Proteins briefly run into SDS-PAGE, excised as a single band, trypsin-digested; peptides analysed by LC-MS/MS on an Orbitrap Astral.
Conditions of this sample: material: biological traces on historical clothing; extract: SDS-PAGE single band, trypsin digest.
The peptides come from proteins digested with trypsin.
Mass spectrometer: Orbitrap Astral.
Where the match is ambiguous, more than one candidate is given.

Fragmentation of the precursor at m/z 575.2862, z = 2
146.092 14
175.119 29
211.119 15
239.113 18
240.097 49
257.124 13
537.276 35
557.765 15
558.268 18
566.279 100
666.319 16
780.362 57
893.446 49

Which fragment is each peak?
y1 = 175.119 | y4 = 537.276 | y5 = 666.319 | y6 = 780.362 | y7 = 893.446 | b2 = 257.124 | b2-18 = 239.113 | b2-17 = 240.097 | parent-18^2+ = 566.279

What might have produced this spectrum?
QQLNESQFR (99%)

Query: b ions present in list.
b2.

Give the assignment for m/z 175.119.
Peak m/z 175.119 -> y1: the last residue (R), charge 1+.